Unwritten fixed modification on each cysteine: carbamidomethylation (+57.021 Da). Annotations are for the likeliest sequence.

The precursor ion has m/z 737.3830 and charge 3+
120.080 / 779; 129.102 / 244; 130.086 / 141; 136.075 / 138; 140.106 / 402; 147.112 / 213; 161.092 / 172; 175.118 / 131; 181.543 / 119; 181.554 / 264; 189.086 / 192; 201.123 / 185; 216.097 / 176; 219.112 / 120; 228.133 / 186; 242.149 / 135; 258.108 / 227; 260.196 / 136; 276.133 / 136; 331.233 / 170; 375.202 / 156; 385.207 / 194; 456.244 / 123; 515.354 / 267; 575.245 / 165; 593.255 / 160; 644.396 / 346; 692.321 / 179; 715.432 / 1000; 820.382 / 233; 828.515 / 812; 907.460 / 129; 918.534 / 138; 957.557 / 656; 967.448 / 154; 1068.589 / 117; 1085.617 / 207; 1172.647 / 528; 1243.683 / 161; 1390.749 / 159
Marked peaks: 715.432 y6; 828.515 y7; 120.080 immonium F; 957.557 y8; 1172.647 y10; 644.396 y5; 515.354 y4; 129.102 y1-H2O; 820.382 b8; 258.108 internal QE; 147.112 y1; 1085.617 y9; 385.207 internal AEK(+56.03); 189.086 b2; 228.133 internal VQ; 692.321 b7; 216.097 internal SQ; 161.092 a2; 331.233 y3; 575.245 b6-H2O; 1243.683 y11; 593.255 b6; 1390.749 y12; 375.202 internal FVQ; 967.448 b9; 130.086 y1-NH3; 276.133 internal QF; 260.196 y2; 456.244 internal AEK(+56.03)A; 219.112 internal AF; 1068.589 y9-NH3
Sequence: STGEAFVQFASQEIAEK(+56.03)ALK, fairly high
Modified residues: propionylation on K17; Mass error: +0.2 ppm; Share of listed intensity explained: 84%; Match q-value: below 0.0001; Neutral mass: 2209.127 Da

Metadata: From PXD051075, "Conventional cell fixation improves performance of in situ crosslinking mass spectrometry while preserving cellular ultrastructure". The study's record names Escherichia coli and Homo sapiens. Sample conditions: strain: A549; material: cells; treatment: 4% formaldehyde fixation; dose: 1 mM labeling reagent; time: 30 min labeling; medium: Ham's F-12K with 10% FBS. The proteins underwent trypsin digestion. Mass spectrometer: Orbitrap Eclipse. Fragmentation method: HCD.